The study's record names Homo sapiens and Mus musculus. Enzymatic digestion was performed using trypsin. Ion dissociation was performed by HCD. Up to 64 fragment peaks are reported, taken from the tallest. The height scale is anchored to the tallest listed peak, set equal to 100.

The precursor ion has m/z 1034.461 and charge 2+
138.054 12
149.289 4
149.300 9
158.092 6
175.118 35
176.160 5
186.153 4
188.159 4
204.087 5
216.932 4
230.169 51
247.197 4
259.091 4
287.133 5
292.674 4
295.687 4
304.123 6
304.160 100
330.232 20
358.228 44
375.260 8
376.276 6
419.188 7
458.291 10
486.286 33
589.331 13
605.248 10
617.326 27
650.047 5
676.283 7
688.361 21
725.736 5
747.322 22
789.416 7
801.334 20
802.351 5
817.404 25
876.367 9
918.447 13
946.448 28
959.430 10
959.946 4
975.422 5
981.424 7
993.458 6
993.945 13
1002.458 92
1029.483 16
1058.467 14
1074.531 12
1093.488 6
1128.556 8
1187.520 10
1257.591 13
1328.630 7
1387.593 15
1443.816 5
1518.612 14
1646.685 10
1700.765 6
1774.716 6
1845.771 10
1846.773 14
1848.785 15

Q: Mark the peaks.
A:
mz,ion
158.09,y1-NH3
175.12,y1
230.17,intact tag
259.09,internal-EE
287.13,y2-NH3
304.16,y2
330.23,a1
358.23,b1
419.19,y3
458.29,a2
486.29,b2
589.33,a3
605.25,y5
617.33,b3
676.28,y6
688.36,b4
747.32,y7
817.40,b5
876.37,y8
918.45,a6
946.45,b6
975.42,y9
1002.46,precursor-CH4SO++
1029.48,b7-CH4SO
1058.47,y10-CH4SO
1093.49,b7
1128.56,b8-CH4SO
1187.52,y11-CH4SO
1257.59,b9-CH4SO
1328.63,b10-CH4SO
1387.59,y13-CH4SO
1646.69,y15-CH4SO
1700.77,b14-CH4SO

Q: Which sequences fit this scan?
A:
1. [+229.1629]-QQMAEEM[+15.9949]VEAAGEDER (0.99)